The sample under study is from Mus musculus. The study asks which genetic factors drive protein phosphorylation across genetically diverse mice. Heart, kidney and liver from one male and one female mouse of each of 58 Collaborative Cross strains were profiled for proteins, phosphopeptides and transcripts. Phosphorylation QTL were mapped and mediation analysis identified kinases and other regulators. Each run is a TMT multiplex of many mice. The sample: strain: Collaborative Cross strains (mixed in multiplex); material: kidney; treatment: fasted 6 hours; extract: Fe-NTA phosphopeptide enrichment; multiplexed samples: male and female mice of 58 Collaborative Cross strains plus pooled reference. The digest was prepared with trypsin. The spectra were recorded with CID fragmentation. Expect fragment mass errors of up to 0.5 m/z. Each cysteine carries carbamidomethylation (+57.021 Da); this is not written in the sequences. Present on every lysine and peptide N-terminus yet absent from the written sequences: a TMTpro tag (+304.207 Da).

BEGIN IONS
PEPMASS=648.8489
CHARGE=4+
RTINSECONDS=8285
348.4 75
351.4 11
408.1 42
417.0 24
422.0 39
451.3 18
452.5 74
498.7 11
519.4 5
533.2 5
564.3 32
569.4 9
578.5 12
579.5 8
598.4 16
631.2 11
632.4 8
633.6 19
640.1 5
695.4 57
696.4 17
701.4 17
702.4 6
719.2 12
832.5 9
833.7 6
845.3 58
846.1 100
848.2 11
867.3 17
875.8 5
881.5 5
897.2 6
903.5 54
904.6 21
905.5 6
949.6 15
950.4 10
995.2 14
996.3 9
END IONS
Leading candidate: TLISLAPGS[Phospho]PNPSMFPFK
Assignment confidence: 0.95
Could also be: TLISLAPGSPNPS[Phospho]MFPFK (prob. 0.05)
These differ only in where the modification sits.
Modifications: phosphorylation on S9
Error: -2.1 ppm
From protein: Kynurenine/alpha-aminoadipate aminotransferase, mitochondrial (Aadat, Q9WVM8)
Protein positions: 32-49
Organism: Mus musculus
Residues the ladder does not order: T1-L2, I3-L5, P7-M14
Annotated peaks (first sequence):
mz,ion
348.4,y3++
417.0,b5++
422.0,y4++
451.3,y1+
452.5,b6++
519.4,b2+
564.3,b9-H3PO4++
598.4,y2+
695.4,y3+
696.4,y3+ isotope
701.4,b4-H2O+
702.4,b4-H2O+ isotope
832.5,b5+
833.7,b5+ isotope
845.3,y12++
875.8,b14++
903.5,b6+
904.6,b6+ isotope
949.6,b15++